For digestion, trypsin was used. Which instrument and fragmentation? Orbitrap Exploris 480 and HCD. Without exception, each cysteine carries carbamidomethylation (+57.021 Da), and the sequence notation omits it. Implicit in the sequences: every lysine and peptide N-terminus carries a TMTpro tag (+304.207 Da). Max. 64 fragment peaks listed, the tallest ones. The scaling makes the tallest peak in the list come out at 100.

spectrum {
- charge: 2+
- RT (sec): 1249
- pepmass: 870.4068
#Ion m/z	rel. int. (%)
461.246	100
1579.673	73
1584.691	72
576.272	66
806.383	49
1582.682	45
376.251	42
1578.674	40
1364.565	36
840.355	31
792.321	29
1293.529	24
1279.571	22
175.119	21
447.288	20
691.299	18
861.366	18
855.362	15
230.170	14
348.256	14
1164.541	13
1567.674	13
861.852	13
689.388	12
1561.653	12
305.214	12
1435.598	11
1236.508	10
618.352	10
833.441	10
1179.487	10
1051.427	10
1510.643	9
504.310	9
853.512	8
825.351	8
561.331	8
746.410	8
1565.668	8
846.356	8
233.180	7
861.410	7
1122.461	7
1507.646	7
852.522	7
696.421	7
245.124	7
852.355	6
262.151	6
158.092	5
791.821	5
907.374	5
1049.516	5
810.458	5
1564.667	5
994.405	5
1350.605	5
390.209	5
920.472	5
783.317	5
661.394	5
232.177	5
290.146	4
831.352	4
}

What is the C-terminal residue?
It is arginine (R).

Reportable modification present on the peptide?
No, nothing to report.

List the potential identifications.
AAGGGAGSSEDDAQSR [0.99]

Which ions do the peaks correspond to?
y4 = 461.25, y5 = 576.27, b1 = 376.25, y15 = 1364.57, y14 = 1293.53, b12 = 1279.57, y1 = 175.12, b2 = 447.29, y6 = 691.30, a1 = 348.26, b11 = 1164.54, b6 = 689.39, whole tag = 305.21, y13 = 1236.51, b5 = 618.35, b8 = 833.44, y12 = 1179.49, y10 = 1051.43, b3 = 504.31, b4 = 561.33, b7 = 746.41, prec-H2O 2+ = 861.41, y11 = 1122.46, y2-NH3 = 245.12, y2 = 262.15, y1-NH3 = 158.09, y8 = 907.37, b10 = 1049.52, y9 = 994.41, b13 = 1350.61, y3 = 390.21, b9 = 920.47, a6 = 661.39